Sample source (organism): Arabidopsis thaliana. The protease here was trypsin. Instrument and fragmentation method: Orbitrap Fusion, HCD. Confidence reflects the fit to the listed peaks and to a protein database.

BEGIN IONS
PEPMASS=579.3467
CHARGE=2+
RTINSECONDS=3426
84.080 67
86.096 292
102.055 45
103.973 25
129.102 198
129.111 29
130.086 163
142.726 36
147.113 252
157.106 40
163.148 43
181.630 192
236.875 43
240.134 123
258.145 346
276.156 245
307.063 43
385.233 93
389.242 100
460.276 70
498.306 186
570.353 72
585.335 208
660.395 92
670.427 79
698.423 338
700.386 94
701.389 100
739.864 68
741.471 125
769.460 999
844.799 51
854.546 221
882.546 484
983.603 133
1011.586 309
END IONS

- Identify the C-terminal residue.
  Lysine (K).

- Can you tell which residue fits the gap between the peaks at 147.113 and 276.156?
  It works out to 129.043, which fits glutamate (E) (residue mass 129.043).

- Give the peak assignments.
  84.080 imm. K-NH3; 86.096 imm. L/I; 102.055 imm. E; 129.102 y1-H2O+; 130.086 y1-NH3+; 147.113 y1+; 258.145 y2-H2O+; 276.156 y2+; 385.233 b7++; 389.242 y3+; 460.276 y4+; 498.306 b4+; 585.335 b5+; 660.395 y6+; 670.427 a6+; 698.423 b6+; 769.460 b7+; 854.546 a8+; 882.546 b8+; 1011.586 b9+

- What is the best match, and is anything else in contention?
  RLIDSIAIEK
Confidence: 99%

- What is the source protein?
  Guanylate-binding family protein (GBPL3, F4KG14), residues 503 to 512; it is shared, with other genes numbering 3.

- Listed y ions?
  y1, y2, y3, y4 and y6.